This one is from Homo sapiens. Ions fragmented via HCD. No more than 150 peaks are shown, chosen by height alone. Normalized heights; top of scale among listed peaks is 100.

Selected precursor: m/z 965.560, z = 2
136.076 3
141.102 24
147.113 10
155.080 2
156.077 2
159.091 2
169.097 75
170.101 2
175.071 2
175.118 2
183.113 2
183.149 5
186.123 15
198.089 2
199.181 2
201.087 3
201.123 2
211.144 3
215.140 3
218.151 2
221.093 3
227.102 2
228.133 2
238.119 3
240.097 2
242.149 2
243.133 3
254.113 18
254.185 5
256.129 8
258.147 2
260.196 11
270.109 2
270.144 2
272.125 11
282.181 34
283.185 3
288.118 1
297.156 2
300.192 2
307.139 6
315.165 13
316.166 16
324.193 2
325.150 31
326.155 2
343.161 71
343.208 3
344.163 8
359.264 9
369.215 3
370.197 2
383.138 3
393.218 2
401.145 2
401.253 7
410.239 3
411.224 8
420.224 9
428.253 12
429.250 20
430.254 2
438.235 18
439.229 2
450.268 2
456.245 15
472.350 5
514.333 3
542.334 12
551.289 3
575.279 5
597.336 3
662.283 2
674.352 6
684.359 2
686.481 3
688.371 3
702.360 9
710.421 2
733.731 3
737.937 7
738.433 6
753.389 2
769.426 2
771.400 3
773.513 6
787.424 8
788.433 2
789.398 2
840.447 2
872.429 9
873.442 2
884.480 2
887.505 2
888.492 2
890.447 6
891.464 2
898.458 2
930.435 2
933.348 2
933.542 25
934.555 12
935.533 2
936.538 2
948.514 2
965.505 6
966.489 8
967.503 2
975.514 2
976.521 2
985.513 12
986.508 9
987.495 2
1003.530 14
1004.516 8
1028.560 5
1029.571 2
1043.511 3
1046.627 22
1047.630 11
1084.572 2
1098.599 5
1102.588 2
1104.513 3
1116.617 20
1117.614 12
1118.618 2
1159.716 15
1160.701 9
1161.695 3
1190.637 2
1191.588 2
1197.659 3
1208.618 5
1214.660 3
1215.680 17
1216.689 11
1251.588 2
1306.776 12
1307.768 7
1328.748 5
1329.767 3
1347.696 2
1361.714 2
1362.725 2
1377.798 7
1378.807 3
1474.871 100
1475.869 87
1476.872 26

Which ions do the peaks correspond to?
147.113  y1
260.196  y2
359.264  y3
472.350  y4
686.481  y6
773.513  y7
933.542  y8
1046.627  y9
1159.716  y10
1306.776  y11
1474.871  y13
737.937  y13^2+
175.071  b2
272.125  b3
343.161  b4
456.245  b5
771.400  b8
884.480  b9
254.113  b3-H2O
325.150  b4-H2O
438.235  b5-H2O
753.389  b8-H2O
315.165  a4
428.253  a5
141.102  internal PA-CO
169.097  internal PA
183.149  internal LP-CO
211.144  internal LP
215.140  internal TL
238.119  internal SPA-H2O
256.129  internal SPA
282.181  internal PAL
316.166  internal PAF
369.215  internal SPAL
429.250  internal LPAF
450.268  internal PALPA
542.334  internal PAFLL
597.336  internal PALPAF
702.360  internal PAFLLC[Carbamidomethyl]
170.101  internal PA iso1
283.185  internal PAL iso1
326.155  b4-H2O iso1
344.163  b4 iso1
430.254  internal LPAF iso1
738.433  y13^2+ iso1
1047.630  y9 iso1
1475.869  y13 iso1
1476.872  y13 iso2

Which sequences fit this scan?
SSPALPAFLLC[Carbamidomethyl]STLLVIK (99%)

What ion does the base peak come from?
m/z 1474.871: y13, the last 13 residues (PAFLLCSTLLVIK), charge 1+.

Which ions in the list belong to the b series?
b2, b3, b4, b5, b8 and b9.

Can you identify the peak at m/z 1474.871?
You are looking at y13 at m/z 1474.871, which corresponds to the last 13 residues (PAFLLCSTLLVIK), charge 1+.